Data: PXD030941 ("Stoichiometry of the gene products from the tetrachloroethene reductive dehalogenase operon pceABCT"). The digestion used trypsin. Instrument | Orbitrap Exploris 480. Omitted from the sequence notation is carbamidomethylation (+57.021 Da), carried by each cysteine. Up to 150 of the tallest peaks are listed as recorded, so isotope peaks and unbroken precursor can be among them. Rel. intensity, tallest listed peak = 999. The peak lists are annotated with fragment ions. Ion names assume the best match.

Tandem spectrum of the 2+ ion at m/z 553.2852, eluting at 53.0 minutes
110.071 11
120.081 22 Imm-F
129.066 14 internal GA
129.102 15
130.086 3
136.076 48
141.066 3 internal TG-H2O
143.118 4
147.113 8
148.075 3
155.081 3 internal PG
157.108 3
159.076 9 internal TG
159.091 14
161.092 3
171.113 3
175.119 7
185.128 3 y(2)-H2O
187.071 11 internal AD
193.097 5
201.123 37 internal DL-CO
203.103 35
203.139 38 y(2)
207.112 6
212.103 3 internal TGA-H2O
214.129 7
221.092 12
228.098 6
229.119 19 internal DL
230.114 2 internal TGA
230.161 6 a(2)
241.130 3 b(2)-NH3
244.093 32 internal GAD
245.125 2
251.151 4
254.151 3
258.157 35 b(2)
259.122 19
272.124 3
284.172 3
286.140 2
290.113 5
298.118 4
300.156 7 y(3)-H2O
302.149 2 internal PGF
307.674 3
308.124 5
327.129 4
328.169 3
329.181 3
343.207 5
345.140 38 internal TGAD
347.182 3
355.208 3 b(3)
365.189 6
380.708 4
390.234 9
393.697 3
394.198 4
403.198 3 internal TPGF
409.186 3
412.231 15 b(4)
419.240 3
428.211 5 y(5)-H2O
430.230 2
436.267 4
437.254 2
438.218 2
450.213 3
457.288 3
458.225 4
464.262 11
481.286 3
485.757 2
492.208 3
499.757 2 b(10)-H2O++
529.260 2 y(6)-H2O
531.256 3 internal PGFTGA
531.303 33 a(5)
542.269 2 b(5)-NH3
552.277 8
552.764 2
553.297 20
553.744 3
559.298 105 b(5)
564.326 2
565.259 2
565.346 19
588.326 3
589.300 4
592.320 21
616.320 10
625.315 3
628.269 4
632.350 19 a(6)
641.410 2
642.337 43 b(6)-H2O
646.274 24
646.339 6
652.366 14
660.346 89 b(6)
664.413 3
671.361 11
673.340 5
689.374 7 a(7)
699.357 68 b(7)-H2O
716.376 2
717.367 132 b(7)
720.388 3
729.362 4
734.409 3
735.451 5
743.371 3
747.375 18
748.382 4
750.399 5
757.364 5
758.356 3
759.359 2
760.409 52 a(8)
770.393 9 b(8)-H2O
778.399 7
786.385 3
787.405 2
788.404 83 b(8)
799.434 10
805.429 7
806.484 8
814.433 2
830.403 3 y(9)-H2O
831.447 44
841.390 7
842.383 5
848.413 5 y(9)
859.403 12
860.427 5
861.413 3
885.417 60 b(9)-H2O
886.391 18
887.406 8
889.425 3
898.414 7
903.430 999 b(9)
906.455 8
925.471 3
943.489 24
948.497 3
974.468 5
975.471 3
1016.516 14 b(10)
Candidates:
  RTPGFTGADLA (99%)
Modifications: none; Molecular formula: C48H76N14O16; Monoisotopic mass: 1104.5564 Da; Precursor error: -0.5 ppm; Bond coverage: 9 of 10; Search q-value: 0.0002